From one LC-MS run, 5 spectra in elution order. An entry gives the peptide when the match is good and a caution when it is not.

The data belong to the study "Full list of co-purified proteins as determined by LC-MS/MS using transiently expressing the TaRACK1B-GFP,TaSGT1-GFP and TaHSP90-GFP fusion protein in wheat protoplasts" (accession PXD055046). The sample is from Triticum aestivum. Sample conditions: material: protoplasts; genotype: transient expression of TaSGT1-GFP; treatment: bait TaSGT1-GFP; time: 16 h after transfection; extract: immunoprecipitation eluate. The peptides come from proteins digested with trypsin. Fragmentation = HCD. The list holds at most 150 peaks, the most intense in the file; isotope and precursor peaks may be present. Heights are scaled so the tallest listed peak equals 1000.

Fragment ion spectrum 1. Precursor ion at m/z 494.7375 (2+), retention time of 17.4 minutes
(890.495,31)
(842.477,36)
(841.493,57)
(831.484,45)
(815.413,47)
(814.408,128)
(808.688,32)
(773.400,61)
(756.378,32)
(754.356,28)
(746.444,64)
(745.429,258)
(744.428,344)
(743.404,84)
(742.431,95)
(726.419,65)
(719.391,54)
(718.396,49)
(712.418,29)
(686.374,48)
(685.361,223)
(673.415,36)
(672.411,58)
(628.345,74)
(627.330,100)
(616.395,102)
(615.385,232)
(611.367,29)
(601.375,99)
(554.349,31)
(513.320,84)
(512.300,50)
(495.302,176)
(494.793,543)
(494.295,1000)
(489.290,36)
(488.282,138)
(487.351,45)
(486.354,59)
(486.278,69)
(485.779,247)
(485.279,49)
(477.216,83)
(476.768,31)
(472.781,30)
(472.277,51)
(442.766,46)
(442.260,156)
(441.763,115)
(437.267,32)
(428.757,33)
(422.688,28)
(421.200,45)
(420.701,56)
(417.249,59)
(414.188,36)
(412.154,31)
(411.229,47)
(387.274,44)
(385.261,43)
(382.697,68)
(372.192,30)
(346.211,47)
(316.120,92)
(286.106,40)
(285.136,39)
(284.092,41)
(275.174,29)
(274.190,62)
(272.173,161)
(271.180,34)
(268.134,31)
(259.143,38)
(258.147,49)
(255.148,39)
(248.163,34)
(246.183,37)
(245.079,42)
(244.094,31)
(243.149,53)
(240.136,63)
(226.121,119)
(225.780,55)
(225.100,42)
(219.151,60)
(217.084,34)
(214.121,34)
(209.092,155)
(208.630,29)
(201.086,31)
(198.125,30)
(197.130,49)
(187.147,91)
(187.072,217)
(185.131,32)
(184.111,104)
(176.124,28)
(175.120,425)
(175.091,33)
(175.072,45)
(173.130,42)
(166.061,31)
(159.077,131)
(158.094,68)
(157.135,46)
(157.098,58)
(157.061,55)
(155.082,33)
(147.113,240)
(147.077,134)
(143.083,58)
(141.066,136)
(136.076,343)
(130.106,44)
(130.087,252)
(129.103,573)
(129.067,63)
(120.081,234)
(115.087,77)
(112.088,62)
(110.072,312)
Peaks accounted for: 175.120 = y1; 272.173 = y2; 385.261 = y3; 513.320 = y4; 628.345 = y5; 685.361 = y6; 814.408 = y7; 175.072 = b2; 158.094 = y1-NH3; 255.148 = y2-NH3; 157.061 = b2-H2O; 286.106 = b3-H2O; 147.077 = a2; 112.088 = R-NH3 immonium; 176.124 = y1 isotope; 815.413 = y7 isotope
Interpretation: SSEGDQLPR
Probability: 0.99
Other possibilities: nothing close
Calculated mass: 987.4621 Da
Bond coverage: 7 of 8

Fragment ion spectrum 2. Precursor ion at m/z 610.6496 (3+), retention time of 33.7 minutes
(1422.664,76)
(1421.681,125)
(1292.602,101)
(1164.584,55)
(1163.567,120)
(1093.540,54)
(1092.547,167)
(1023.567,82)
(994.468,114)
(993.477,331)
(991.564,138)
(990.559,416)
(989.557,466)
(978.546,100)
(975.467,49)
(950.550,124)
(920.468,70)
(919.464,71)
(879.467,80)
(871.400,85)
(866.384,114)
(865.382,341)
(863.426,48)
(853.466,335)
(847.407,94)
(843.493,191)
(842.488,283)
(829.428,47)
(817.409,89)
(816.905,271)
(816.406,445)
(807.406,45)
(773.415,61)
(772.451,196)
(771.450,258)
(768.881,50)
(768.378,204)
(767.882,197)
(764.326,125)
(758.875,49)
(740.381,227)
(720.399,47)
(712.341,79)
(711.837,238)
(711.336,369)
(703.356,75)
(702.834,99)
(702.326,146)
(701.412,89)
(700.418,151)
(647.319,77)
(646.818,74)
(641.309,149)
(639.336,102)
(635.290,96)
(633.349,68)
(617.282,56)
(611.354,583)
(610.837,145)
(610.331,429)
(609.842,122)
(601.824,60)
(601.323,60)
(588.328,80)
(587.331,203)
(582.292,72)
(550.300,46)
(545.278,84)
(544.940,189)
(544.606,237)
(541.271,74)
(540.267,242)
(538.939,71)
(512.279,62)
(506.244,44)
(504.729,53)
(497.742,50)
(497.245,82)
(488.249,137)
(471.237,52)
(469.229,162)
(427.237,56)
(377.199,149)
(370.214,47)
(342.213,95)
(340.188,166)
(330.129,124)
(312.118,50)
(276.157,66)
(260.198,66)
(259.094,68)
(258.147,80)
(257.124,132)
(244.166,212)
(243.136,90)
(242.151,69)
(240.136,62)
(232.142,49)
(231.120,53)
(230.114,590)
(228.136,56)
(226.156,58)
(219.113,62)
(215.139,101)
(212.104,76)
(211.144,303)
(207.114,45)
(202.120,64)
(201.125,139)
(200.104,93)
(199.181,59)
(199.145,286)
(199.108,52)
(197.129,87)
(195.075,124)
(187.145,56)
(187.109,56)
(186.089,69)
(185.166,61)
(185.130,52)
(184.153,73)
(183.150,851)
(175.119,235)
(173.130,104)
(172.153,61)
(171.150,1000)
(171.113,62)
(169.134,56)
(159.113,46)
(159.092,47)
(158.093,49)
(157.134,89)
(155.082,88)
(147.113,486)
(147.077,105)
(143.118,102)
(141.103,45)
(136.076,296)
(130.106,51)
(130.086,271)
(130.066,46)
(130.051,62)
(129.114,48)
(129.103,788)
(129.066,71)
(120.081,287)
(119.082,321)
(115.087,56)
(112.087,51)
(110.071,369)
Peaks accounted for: 147.113 = y1; 276.157 = y2; 377.199 = y3; 506.244 = y4; 635.290 = y5; 764.326 = y6; 865.382 = y7; 993.477 = y8; 497.245 = y8++; 1092.547 = y9; 1163.567 = y10; 582.292 = y10++; 646.818 = y11++; 1421.681 = y12; 711.336 = y12++; 767.882 = y13++; 816.406 = y14++; 544.606 = y14+++; 199.145 = b2; 129.103 = y1-H2O; 130.086 = y1-NH3; 258.147 = y2-H2O; 130.066 = y2-NH3++; 617.282 = y5-H2O; 975.467 = y8-H2O; 702.326 = y12-H2O++; 758.875 = y13-H2O++; 807.406 = y14-H2O++; 720.399 = b7-H2O; 171.150 = a2; 312.118 = int. EEA-H2O; 330.129 = int. EEA; 340.188 = int. PIE; 469.229 = int. PIEE; 540.267 = int. PIEEA; 639.336 = int. PIEEAV; 172.153 = a2 isotope; 541.271 = int. PIEEA isotope; 544.940 = y14+++ isotope; 545.278 = y14+++ 2nd isotope; 647.319 = y11++ isotope; 702.834 = y12-H2O++ isotope; 711.837 = y12++ isotope; 712.341 = y12++ 2nd isotope; 768.378 = y13++ isotope; 768.881 = y13++ 2nd isotope; 816.905 = y14++ isotope; 817.409 = y14++ 2nd isotope; 866.384 = y7 isotope
Interpretation: VVPIEEAVKTEEETEK
Probability: 0.99
Other possibilities: nothing close
Calculated mass: 1828.9306 Da
Bond coverage: 14 of 15

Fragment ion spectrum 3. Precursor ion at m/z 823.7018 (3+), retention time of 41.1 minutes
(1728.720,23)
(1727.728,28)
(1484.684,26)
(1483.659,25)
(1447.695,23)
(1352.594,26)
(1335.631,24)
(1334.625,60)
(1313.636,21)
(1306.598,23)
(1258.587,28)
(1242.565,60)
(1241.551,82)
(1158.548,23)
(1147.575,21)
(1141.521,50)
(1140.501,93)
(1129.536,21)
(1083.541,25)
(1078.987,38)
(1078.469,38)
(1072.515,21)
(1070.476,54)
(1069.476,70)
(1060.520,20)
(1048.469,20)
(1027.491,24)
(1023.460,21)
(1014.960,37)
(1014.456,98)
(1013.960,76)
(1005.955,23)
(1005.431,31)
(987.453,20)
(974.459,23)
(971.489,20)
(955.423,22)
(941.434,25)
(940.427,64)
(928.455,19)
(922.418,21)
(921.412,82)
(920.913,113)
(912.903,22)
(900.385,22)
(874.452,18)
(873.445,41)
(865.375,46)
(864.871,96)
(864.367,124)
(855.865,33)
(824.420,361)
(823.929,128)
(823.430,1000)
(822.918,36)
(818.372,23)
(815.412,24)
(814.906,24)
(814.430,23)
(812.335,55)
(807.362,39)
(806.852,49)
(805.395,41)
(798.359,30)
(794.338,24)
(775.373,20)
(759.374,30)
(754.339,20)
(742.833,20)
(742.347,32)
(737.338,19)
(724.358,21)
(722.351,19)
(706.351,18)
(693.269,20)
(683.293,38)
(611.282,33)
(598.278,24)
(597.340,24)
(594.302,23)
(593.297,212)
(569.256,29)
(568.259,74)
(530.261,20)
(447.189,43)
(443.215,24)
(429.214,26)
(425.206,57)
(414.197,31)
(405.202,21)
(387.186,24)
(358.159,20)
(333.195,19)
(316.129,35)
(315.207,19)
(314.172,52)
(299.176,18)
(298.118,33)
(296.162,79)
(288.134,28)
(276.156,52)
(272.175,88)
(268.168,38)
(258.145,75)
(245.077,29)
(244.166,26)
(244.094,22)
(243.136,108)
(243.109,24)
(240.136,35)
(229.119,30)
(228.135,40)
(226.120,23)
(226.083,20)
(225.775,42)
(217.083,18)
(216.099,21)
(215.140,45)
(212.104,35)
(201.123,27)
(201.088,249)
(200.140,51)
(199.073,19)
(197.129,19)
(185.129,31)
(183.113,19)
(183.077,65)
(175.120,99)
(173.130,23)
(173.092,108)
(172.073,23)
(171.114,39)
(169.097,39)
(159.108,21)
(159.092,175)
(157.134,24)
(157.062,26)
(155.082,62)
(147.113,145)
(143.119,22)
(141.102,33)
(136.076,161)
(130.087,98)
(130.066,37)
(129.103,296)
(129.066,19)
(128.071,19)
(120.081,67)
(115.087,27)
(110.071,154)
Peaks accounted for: 147.113 = y1; 276.156 = y2; 405.202 = y3; 568.259 = y4; 683.293 = y5; 812.335 = y6; 940.427 = y7; 1069.476 = y8; 1140.501 = y9; 1241.551 = y10; 1483.659 = y12; 806.852 = y13++; 1727.728 = y14; 864.367 = y14++; 920.913 = y15++; 1078.469 = y17++; 201.088 = b2; 314.172 = b3; 443.215 = b4; 129.103 = y1-H2O; 130.087 = y1-NH3; 258.145 = y2-H2O; 130.066 = y2-NH3++; 387.186 = y3-H2O; 1352.594 = y11-NH3; 1005.431 = y16-NH3++; 183.077 = b2-H2O; 296.162 = b3-H2O; 425.206 = b4-H2O; 611.282 = b5-H2O; 173.092 = a2; 157.134 = int. AL-CO; 185.129 = int. AL; 201.123 = int. LD-CO; 215.140 = int. LE-CO; 216.099 = int. EN-CO; 217.083 = int. DE-CO; 226.083 = int. EN-H2O; 229.119 = int. LD; 243.109 = int. NQ; 243.136 = int. LE; 244.094 = int. EN; 245.077 = int. DE; 288.134 = int. EW-CO; 298.118 = int. EW-H2O; 316.129 = int. EW; 358.159 = int. LDE; 429.214 = int. LEW; 136.076 = Y immonium; 159.092 = W immonium; 864.871 = y14++ isotope; 865.375 = y14++ 2nd isotope; 921.412 = y15++ isotope; 941.434 = y7 isotope; 1070.476 = y8 isotope; 1728.720 = y14 isotope
Interpretation: EALEWLDENQTAEKEDYEEK
Probability: 0.99
Other possibilities: nothing close
Calculated mass: 2468.0867 Da
Bond coverage: 17 of 19

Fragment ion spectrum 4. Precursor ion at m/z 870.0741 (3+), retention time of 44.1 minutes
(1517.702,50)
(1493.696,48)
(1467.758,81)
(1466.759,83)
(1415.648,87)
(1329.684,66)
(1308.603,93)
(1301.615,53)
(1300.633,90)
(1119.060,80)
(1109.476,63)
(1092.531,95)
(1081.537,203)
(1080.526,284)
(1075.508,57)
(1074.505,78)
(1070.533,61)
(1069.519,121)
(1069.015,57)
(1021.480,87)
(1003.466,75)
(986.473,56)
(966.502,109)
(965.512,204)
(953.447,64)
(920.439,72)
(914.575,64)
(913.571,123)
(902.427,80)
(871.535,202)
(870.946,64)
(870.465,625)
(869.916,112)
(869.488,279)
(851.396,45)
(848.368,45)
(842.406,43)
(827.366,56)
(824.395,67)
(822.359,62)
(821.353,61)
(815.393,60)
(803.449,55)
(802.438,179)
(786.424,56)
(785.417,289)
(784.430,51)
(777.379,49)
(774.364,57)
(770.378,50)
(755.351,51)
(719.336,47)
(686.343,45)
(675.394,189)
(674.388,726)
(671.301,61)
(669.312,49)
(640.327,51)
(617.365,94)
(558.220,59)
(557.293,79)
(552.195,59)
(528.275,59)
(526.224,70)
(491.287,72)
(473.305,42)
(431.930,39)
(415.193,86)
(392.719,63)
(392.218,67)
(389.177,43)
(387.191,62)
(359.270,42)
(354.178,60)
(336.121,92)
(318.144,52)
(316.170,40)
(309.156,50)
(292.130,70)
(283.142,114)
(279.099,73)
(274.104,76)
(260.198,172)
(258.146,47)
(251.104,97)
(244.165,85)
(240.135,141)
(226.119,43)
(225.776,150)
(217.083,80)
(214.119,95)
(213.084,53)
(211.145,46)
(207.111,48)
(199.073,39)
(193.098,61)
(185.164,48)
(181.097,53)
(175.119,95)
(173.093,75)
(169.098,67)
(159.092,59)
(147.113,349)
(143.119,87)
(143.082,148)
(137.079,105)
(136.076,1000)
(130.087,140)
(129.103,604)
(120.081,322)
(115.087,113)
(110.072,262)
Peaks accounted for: 147.113 = y1; 260.198 = y2; 359.270 = y3; 473.305 = y4; 617.365 = y6; 674.388 = y7; 802.438 = y8; 965.512 = y9; 1080.526 = y10; 1300.633 = y12; 1415.648 = y13; 258.146 = b2; 387.191 = b3; 557.293 = b5; 686.343 = b6; 920.439 = b8; 1021.480 = b9; 1092.531 = b10; 1308.603 = b12; 822.359 = b15++; 129.103 = y1-H2O; 130.087 = y1-NH3; 784.430 = y8-H2O; 785.417 = y8-NH3; 953.447 = y18-NH3++; 240.135 = b2-H2O; 669.312 = b6-NH3; 755.351 = b7-H2O; 902.427 = b8-H2O; 1003.466 = b9-H2O; 1074.505 = b10-H2O; 173.093 = int. TA; 199.073 = int. ES-H2O; 214.119 = int. NV; 217.083 = int. ES; 251.104 = int. YD-CO; 274.104 = int. TDG; 279.099 = int. YD; 292.130 = int. YQ; 336.121 = int. DGY; 120.081 = F immonium; 136.076 = Y immonium; 137.079 = Y immonium isotope; 675.394 = y7 isotope; 786.424 = y8-NH3 isotope; 1075.508 = b10-H2O isotope; 1081.537 = y10 isotope
Interpretation: EKEGLESFTATDGYDYQGGSNVLK
Probability: 0.99
Other possibilities: nothing close
Calculated mass: 2607.1977 Da
Bond coverage: 18 of 23

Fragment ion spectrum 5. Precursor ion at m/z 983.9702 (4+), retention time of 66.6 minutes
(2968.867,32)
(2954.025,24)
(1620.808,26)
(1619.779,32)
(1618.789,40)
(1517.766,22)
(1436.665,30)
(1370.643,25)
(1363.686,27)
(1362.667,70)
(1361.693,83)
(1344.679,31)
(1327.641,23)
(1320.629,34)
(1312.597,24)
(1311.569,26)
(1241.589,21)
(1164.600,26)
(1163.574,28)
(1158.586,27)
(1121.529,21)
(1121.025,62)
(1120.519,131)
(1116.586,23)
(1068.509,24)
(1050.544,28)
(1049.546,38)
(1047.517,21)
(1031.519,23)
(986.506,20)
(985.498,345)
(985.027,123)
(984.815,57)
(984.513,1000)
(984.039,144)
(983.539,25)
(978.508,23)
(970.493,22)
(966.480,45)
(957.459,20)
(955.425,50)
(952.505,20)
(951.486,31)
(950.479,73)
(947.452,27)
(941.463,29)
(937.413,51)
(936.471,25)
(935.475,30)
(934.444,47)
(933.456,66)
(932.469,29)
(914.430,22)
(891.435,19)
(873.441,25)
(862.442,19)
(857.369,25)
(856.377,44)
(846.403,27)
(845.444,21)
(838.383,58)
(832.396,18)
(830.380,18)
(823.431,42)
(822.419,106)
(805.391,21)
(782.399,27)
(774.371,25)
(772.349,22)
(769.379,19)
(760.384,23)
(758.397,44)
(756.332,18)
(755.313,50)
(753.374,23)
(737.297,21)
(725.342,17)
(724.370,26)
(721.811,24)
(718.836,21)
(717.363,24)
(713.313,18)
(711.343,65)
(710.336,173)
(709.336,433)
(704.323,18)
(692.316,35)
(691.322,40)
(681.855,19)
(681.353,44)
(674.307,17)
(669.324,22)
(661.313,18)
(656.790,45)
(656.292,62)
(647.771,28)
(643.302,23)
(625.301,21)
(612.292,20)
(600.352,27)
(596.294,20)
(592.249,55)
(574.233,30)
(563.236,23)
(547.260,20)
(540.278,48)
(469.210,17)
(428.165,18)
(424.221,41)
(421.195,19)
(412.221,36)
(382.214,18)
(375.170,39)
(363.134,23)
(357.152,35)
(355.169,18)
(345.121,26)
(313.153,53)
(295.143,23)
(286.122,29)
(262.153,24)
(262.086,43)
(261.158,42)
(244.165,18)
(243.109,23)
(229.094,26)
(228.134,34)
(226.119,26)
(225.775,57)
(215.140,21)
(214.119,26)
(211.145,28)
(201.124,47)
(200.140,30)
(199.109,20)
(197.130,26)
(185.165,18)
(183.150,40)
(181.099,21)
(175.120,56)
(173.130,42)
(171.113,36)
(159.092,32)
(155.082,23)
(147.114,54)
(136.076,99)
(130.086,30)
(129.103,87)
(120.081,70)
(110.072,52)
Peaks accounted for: 147.114 = y1; 261.158 = y2; 424.221 = y3; 612.292 = y5; 709.336 = y6; 355.169 = y6++; 822.419 = y7; 950.479 = y8; 1049.546 = y9; 1163.574 = y10; 1361.693 = y12; 681.353 = y12++; 774.371 = y14++; 1618.789 = y15; 262.086 = b3; 363.134 = b4; 592.249 = b6; 755.313 = b7; 955.425 = b9; 1311.569 = b12; 129.103 = y1-H2O; 130.086 = y1-NH3; 692.316 = y6-NH3; 805.391 = y7-NH3; 933.456 = y8-NH3; 1344.679 = y12-NH3; 345.121 = b4-H2O; 574.233 = b6-H2O; 737.297 = b7-H2O; 937.413 = b9-H2O; 286.122 = int. PGM; 295.143 = int. PTN-H2O; 313.153 = int. PTN; 357.152 = int. NNQ; 375.170 = int. LM[Oxidation]N; 412.221 = int. PTNV; 540.278 = int. PTNVQ; 136.076 = Y immonium; 681.855 = y12++ isotope; 710.336 = y6 isotope; 711.343 = y6 2nd isotope; 951.486 = y8 isotope; 1050.544 = y9 isotope; 1619.779 = y15 isotope
Interpretation: M[Oxidation]GGTTQYTVNNQMVNATLM[Oxidation]NIADAPTNVQLPGMYNK
Probability: 0.75
Other possibilities: M[Oxidation]GGTTQYTVNNQM[Oxidation]VNATLMNIADAPTNVQLPGMYNK 0.10
The peaks do not settle the modification site.